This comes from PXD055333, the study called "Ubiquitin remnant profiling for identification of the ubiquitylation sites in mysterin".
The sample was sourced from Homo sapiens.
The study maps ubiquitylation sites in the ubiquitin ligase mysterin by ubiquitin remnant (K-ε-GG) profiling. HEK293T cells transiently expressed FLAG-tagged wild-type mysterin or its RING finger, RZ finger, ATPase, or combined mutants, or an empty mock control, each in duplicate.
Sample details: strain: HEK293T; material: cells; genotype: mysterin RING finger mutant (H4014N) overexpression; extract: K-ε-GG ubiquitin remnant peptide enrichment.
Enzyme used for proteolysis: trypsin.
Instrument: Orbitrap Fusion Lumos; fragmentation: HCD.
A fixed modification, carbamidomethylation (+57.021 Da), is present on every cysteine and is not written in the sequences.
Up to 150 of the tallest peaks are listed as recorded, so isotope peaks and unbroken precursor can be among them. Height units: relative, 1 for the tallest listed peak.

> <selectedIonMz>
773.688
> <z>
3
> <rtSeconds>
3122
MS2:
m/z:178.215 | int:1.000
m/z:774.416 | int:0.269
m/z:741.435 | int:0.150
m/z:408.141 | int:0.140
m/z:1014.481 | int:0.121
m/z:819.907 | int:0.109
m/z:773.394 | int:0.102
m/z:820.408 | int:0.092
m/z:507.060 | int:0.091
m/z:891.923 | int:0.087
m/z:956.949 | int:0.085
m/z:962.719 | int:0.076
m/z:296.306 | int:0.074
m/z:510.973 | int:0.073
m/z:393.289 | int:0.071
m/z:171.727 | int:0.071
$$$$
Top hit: YEDICPSTHNM[+15.9949]DVPNIK[+114.0429]R - 60%
Measured neutral mass: 2318.042 Da
Peak annotations: 741.44 [y5] | 408.14 [b3] | 819.91 [y13 2+] | 820.41 [y13 2+ iso1]